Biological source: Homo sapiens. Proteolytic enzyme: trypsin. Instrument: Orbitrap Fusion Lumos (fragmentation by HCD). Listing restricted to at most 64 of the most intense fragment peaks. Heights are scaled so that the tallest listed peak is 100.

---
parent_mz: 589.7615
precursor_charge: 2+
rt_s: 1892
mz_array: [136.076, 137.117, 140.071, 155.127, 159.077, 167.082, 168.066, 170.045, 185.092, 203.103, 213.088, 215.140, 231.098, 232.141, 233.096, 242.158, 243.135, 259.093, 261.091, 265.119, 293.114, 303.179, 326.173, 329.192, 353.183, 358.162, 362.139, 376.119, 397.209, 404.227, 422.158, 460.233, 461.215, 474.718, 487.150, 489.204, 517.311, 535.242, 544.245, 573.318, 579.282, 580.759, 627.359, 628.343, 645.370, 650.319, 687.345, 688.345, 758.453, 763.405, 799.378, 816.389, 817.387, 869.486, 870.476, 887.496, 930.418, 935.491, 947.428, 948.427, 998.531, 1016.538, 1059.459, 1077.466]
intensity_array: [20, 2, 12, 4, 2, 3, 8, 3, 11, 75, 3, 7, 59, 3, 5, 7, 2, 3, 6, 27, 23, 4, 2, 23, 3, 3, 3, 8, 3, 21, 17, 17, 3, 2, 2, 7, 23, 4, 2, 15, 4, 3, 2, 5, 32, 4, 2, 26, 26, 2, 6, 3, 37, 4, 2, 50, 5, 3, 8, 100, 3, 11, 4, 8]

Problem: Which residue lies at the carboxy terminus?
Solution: Lysine, symbol K.

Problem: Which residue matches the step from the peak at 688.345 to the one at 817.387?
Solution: The gap comes to 129.042. The residue that fits is glutamate (E), residue mass 129.043.

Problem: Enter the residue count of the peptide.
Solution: The peptide is 10 residues long.

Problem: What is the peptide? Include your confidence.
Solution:
1. TEMEDLMSSK[+8.0142] (99%)

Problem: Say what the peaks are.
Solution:
mz,ion
137.117,y1-H2O
155.127,y1
203.103,a2
213.088,b2-H2O
231.098,b2
233.096,int EM-CO
242.158,y2
261.091,int EM
329.192,y3
358.162,int EDL
362.139,b3
376.119,int MED
460.233,y4
474.718,y8^2
489.204,int MEDL
573.318,y5
580.759,precursor-H2O^2
688.345,y6
799.378,y7-H2O
817.387,y7
930.418,y8-H2O
948.427,y8
1059.459,y9-H2O
1077.466,y9

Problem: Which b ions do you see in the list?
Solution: b2 and b3.